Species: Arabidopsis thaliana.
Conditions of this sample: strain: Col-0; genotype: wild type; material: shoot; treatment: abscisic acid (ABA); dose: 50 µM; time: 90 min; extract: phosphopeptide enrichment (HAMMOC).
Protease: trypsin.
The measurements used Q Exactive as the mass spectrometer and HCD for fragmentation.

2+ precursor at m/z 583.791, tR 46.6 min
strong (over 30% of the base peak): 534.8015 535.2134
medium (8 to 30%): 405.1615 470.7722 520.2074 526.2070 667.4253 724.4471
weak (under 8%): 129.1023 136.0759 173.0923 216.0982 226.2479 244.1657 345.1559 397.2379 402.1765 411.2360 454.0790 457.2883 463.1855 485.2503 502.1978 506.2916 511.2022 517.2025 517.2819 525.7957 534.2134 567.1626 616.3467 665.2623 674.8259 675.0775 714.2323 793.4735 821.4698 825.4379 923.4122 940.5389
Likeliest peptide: GAFS(+79.97)GPLGRPK
Chance of being right: 0.99
Formula: C49H80N15O16P
Matched intensity: 53%
Backbone bonds with an ion: 4 of 10
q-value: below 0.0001
Order not shown by the fragments: G1-S4, P6-L7, G8-R9, P10-K11
Assigned peaks: 129.1023 = y1-H2O, 244.1657 = y2, 345.1559 = b4-H3PO4, 397.2379 = y8-H3PO4++, 402.1765 = b5-H3PO4, 457.2883 = y4, 470.7722 = y9-H3PO4++, 506.2916 = y10-H3PO4++, 534.8015 = precursor-H3PO4++, 667.4253 = y6, 724.4471 = y7, 793.4735 = y8-H3PO4, 825.4379 = b9-H3PO4, 923.4122 = b9, 940.5389 = y9-H3PO4